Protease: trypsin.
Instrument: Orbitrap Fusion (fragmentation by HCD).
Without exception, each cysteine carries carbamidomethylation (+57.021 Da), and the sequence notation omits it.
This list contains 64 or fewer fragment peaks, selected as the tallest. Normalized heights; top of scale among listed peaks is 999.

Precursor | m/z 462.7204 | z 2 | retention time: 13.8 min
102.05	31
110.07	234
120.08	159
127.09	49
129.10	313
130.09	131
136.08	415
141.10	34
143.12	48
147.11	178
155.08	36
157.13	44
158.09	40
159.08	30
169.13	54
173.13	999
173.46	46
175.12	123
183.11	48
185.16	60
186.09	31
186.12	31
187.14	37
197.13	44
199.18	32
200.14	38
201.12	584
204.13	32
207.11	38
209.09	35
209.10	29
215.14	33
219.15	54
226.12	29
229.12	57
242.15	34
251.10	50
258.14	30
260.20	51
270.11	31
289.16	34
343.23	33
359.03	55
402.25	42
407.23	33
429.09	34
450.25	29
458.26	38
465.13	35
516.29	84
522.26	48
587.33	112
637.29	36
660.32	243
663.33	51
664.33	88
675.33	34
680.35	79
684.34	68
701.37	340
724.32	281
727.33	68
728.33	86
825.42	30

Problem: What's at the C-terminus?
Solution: Residue: lysine (K).

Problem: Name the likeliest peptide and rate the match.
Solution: SLSDDM[Oxidation]LK (secure)

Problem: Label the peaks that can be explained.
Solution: 173.13 [a2], 201.12 [b2], 129.10 [y1-H2O], 724.32 [y6], 660.32 [y6-CH4SO], 147.11 [y1], 130.09 [y1-NH3], 260.20 [y2], 522.26 [y4], 183.11 [b2-H2O], 458.26 [y4-CH4SO], 637.29 [y5], 465.13 [internal SDDM[Oxidation]], 343.23 [y3-CH4SO], 407.23 [y3]

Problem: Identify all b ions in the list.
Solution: b2.

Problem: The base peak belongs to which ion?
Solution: The m/z 173.13 peak is a2, meaning the first 2 residues (SL), charge 1+, minus CO.